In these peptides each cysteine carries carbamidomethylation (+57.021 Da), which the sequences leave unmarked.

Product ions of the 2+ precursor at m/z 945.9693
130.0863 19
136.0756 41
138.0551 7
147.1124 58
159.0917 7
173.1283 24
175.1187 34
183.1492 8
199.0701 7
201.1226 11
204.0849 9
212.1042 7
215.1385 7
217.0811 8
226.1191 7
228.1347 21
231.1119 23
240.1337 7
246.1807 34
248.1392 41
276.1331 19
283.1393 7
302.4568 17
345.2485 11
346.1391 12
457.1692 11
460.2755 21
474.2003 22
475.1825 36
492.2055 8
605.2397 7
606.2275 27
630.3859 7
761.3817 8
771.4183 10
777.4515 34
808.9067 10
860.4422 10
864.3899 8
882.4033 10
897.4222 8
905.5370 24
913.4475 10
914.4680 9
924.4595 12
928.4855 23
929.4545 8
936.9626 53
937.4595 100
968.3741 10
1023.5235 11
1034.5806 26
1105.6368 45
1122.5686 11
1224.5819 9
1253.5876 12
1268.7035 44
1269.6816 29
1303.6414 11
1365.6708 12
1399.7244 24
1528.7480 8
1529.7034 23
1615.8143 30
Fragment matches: 130.0863 -> y1-NH3; 136.0756 -> imm(Y); 147.1124 -> y1; 199.0701 -> int. SE-H2O; 217.0811 -> int. SE; 246.1807 -> y2; 248.1392 -> a2; 276.1331 -> b2; 345.2485 -> y3; 346.1391 -> b3-NH3; 460.2755 -> y4; 474.2003 -> b4-H2O; 475.1825 -> b4-NH3; 492.2055 -> b4; 605.2397 -> b5-H2O; 606.2275 -> b5-NH3; 630.3859 -> y6; 777.4515 -> y7; 864.3899 -> b15-NH3^2; 905.5370 -> y8; 936.9626 -> precursor-H2O^2; 937.4595 -> precursor-NH3^2; 968.3741 -> b8-H2O; 1034.5806 -> y9; 1105.6368 -> y10; 1268.7035 -> y11; 1399.7244 -> y12; 1528.7480 -> y13; 1615.8143 -> y14
Peptide: QFSEMYAEKFGIDVVK (confident, 99%)
Mods: none
Formula: C87H131N19O26S
Mass error: +0.4 ppm
Explained intensity: 64%
Backbone bonds with an ion: 13 of 15
Protein: Tr-type G domain-containing protein (A0A7M7G7I0)
Organism: Nasonia vitripennis
Order not shown by the fragments: Q1-F2, G11-I12

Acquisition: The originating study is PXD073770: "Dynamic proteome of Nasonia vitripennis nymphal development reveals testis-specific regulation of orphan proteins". The biological material was derived from Nasonia vitripennis. Digestion protease: trypsin. The instrument was Q Exactive HF.